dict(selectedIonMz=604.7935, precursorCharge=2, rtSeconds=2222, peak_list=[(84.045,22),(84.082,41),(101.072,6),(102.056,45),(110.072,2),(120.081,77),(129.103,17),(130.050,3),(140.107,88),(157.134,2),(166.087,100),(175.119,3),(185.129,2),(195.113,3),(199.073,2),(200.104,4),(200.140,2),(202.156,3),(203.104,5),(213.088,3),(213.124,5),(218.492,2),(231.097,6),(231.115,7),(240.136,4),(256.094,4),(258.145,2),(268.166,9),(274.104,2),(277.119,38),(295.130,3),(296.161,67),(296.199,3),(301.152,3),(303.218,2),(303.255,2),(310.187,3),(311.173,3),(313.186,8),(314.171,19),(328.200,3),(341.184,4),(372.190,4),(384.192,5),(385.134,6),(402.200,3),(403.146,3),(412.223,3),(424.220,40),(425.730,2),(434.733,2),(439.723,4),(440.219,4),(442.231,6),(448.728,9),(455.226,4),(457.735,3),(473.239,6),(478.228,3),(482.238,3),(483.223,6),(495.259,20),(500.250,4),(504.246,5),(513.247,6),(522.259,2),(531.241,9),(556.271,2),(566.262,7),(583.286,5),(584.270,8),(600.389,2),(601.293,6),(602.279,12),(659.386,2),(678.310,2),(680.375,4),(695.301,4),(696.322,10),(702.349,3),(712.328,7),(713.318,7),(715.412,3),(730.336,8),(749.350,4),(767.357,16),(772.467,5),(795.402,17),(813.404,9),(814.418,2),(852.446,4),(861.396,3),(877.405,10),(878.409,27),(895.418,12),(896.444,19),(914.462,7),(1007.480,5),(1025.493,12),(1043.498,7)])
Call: EK[Propionyl]QAKGDTEF [good, 90%]
Mods: propionylation on K2
Formula: C52H81N13O20
Theoretical neutral mass: 1207.5721 Da
Explained intensity: 66%
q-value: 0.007
From protein: Calcyclin-binding protein (CACYBP, Q9HB71)
Position in protein: 219-228
Taxon: Homo sapiens
Order not shown by the fragments: E1-K2, K5-D7
Peak identities:
Imm-E-H2O 84.045
Imm-K-NH3 84.082
Imm-Q 101.072
a1 102.056
Imm-F 120.081
y1 166.087
int QA 200.104
int AK 200.140
int TE-CO 203.104
int TE-H2O 213.088
int TE 231.097
int GDT-H2O 256.094
int GDT 274.104
y2-H2O 277.119
y2 295.130
b2-H2O 296.161
int KGD 301.152
int K[Propionyl]Q 313.186
b2 314.171
int QAK 328.200
b6-NH3^2+ 341.184
int AKGD 372.190
int KGDT 402.200
int GDTE 403.146
b3-H2O 424.220
b3 442.231
b8-H2O^2+ 448.728
b8^2+ 457.735
b4-H2O 495.259
b9-H2O^2+ 513.247
b9^2+ 522.259
y6-H2O 678.310
b6-H2O 680.375
y6 696.322
y7-H2O 749.350
y7 767.357
b7-H2O 795.402
b7 813.404
y8-H2O 877.405
y8 895.418
b8-H2O 896.444
b8 914.462
b9-H2O 1025.493
b9 1043.498

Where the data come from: The sample under study is from Homo sapiens. The sample: strain: U2OS; material: cells (histone gel bands from total extract). Proteins were proteolysed with trypsin. Fragmentation was carried out by HCD, with Q Exactive HF as the instrument.